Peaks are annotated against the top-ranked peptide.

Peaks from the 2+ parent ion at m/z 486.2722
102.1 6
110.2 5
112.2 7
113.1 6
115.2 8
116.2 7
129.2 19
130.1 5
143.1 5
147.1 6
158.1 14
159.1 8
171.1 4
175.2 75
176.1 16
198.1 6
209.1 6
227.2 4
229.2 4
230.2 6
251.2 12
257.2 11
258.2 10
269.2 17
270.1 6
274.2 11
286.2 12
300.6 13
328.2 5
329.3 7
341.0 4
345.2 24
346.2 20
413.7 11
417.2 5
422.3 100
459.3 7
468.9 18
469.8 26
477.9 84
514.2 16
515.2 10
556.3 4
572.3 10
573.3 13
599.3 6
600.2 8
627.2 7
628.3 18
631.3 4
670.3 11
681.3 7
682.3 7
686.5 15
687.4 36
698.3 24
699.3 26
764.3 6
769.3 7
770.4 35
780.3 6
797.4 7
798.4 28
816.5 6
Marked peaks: 175.2 is y1 +R | 274.2 is y2 +V | 345.2 is y3 +A | 572.3 is y5 +NI | 686.5 is y6 +N | 286.2 is b2 +ER | 514.2 is b4 +NN | 627.2 is b5 +I | 698.3 is b6 +A | 797.4 is b7 +V | 158.1 is y1-NH3 | 257.2 is y2-NH3 | 328.2 is y3-NH3 | 269.2 is b2-NH3 | 681.3 is b6-NH3 | 102.1 is a1 | 599.3 is a5
Top candidate: ERNNIAVR (99%)
PTMs: none | Molecular formula: C39H70N16O13 | Bond coverage: 6 of 7 | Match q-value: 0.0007

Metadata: The digestion used trypsin. Instrument = Orbitrap Fusion Lumos. Fragment tolerance: 0.5 m/z.